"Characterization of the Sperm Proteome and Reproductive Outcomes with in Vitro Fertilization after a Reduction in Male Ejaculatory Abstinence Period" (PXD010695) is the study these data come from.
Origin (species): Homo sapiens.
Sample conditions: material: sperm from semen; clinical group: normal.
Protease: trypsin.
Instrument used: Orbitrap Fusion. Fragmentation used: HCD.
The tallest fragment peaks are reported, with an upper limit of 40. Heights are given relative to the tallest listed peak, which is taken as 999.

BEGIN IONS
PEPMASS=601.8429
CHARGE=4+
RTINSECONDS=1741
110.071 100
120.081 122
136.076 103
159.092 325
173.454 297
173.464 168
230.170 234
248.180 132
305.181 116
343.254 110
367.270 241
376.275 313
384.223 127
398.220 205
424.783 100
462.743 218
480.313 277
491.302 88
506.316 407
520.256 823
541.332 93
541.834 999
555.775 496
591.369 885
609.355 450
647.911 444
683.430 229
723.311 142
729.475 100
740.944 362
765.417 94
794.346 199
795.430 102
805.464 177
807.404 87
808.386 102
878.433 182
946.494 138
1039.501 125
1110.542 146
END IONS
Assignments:
- y_1 +K[+229.1629], 376.275
- y_2^2+ +K[+229.1629], 367.270
- y_3^2+ +D, 424.783
- y_4^2+ +Y, 506.316
- y_5^2+ +A, 541.834
- y_6^2+ +V, 591.369
- y_7^2+ +L, 647.911
- y_8^2+ +A, 683.430
- y_9^2+ +D, 740.944
- y_10^2+ +E, 805.464
- b_1 +[+229.1629]-L, 343.254
- b_2 +H, 480.313
- b_3 +E, 609.355
- b_3^2+, 305.181
- b_4 +W, 795.430
- b_4^2+, 398.220
- b_5^2+ +E, 462.743
- b_6 +D, 1039.501
- b_6^2+, 520.256
- b_7 +A, 1110.542
- b_7^2+, 555.775
- Imm-H, 110.071
- Imm-Y, 136.076
- Imm-W, 159.092
- intact tag, 230.170
Interpretation: [+229.1629]-LHEWEDALVAYDK[+229.1629]K[+229.1629] [very strong, 99%]
Theoretical neutral mass: 2403.3407 Da | Mass error: +0.8 ppm | Backbone bonds with an ion: 13 of 13 | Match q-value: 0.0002 | Taxon: Homo sapiens